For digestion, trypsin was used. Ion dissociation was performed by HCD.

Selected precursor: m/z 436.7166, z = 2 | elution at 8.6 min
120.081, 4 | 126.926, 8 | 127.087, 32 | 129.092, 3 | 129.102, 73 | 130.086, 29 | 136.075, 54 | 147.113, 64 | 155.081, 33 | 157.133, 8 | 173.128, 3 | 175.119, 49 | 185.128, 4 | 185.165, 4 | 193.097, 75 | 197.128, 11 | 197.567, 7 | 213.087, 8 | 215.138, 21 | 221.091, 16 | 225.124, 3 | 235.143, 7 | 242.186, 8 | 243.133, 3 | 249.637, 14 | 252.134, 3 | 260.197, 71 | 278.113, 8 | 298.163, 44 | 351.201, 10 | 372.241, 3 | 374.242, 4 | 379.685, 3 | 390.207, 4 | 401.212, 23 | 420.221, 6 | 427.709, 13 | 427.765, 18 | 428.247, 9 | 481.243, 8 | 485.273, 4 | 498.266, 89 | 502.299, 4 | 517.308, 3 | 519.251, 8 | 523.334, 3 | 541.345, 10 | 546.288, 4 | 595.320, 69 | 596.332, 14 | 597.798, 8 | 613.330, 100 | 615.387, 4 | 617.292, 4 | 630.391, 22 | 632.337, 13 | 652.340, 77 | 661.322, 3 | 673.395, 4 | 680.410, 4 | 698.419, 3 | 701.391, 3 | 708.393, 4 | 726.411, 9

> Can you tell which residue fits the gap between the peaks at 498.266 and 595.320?
The match is proline (P): gap 97.054, residue mass 97.053.

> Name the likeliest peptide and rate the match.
{"GYGPPPER": "firm"}

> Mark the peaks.
y1: 175.119
y3: 401.212
y4: 498.266
y4(2+): 249.637
y5: 595.320
y5(2+): 298.163
y6: 652.340
b2: 221.091
b3: 278.113
y4-NH3: 481.243
a2: 193.097
parent-H2O(2+): 427.709
int. GP-CO: 127.087
int. GP: 155.081
int. GPP: 252.134
immonium Y: 136.075

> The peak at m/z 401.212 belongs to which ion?
The annotation at m/z 401.212 is y3, which stands for the last 3 residues (PER), charge 1+.

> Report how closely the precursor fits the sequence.
The m/z should be 436.7167 in theory, so the error is -0.2 ppm.